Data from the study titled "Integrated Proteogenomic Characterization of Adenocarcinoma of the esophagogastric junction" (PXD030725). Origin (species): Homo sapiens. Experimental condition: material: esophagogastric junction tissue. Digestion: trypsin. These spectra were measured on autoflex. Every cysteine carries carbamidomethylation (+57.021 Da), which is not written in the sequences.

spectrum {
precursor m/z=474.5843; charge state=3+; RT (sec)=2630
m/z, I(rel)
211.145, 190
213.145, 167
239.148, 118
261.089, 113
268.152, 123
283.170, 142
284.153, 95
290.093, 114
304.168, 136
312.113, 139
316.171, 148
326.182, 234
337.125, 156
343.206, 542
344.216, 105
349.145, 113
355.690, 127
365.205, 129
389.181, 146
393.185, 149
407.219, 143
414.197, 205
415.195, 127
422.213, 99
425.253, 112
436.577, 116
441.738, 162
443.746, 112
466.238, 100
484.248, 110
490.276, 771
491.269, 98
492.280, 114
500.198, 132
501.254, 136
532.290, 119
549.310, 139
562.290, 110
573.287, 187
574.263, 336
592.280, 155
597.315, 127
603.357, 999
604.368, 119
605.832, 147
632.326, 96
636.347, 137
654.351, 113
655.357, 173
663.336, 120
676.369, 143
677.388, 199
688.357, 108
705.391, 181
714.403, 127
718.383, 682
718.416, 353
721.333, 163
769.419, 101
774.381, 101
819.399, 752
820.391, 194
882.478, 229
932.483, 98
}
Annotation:
y3 +PAR 343.21
y4 +F 490.28
y5 +I 603.36
y6 +D 718.38
b7 819.40
b8 +I 932.48
y3-NH3 326.18
b3-NH3 389.18
b5-NH3 574.26
internal GQLD 414.20
Shortlist:
#1 KNYGQLDIFPAR, probability 90%
PTMs: none | Molecular formula: C65H100N18O18 | Theoretical neutral mass: 1420.7463 Da | Precursor error: -10.7 ppm | Matched intensity: 39% | Bond coverage: 4 of 11 | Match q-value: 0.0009 | Protein match: Mucin-1 (MUC1, P15941) | Protein's organism: Homo sapiens | Order not shown by the fragments: K1-L6, P10-R12